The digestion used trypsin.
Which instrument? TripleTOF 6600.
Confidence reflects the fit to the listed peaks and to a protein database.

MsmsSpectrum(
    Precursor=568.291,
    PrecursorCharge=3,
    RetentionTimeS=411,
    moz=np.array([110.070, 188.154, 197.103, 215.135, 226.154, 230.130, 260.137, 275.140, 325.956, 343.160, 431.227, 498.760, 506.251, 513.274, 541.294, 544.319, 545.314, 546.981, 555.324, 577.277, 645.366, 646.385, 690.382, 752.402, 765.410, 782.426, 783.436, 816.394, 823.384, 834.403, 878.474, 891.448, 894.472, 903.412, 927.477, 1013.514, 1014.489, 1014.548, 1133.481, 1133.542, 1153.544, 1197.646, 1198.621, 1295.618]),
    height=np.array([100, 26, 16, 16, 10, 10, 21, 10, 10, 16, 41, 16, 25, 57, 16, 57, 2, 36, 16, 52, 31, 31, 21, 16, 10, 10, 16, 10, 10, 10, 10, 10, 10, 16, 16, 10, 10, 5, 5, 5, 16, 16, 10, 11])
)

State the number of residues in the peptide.
Its length is 15 residues.

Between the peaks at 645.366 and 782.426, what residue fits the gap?
The separation is 137.060, consistent with histidine (H) at residue mass 137.059.

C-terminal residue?
Arginine, R.

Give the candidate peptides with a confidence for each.
(itraq4)-DM(ox)VALSGSHTIGQAR, confident, 99%

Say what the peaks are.
110.070 immonium H; 544.319 y5; 577.277 b4; 645.366 y6; 260.137 b1; 1197.646 y12; 765.410 y7-NH3; 782.426 y7; 816.394 b7-H2O; 834.403 b7; 1013.514 y10

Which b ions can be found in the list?
b1, b4 and b7.

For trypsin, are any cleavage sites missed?
Missed sites: 0.

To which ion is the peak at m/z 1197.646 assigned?
m/z 1197.646, ion y12, the last 12 residues (ALSGSHTIGQAR), charge 1+.